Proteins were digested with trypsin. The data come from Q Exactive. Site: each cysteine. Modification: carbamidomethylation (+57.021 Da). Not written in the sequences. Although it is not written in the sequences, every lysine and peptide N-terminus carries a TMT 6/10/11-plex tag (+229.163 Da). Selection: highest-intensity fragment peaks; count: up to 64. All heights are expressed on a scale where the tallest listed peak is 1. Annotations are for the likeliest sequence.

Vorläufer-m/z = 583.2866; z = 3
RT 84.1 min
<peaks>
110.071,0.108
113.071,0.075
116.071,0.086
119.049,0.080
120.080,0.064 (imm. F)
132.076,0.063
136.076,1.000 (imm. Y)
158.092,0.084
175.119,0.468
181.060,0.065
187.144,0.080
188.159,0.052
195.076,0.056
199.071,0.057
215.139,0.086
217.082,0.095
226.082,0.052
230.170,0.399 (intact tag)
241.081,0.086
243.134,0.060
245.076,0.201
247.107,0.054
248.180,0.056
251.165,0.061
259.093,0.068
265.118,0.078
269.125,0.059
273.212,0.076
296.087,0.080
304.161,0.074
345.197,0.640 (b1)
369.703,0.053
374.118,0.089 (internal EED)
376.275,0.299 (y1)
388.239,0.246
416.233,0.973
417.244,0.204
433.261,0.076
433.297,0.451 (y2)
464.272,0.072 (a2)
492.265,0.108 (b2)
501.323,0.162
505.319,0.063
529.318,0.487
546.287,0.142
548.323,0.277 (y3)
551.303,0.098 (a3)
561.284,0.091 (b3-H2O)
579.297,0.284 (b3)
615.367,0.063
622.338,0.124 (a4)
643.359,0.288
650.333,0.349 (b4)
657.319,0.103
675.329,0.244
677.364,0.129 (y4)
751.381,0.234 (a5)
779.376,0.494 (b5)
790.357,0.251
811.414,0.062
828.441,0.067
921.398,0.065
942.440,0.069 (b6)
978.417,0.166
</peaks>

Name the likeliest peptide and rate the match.
DFSAEYEEDGK
Assignment confidence: 99%

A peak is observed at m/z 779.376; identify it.
The peak at m/z 779.376 is b5: the first 5 residues (DFSAE), charge 1+.

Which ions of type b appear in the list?
b1, b2, b3, b4, b5 and b6.

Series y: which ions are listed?
y1, y2, y3 and y4.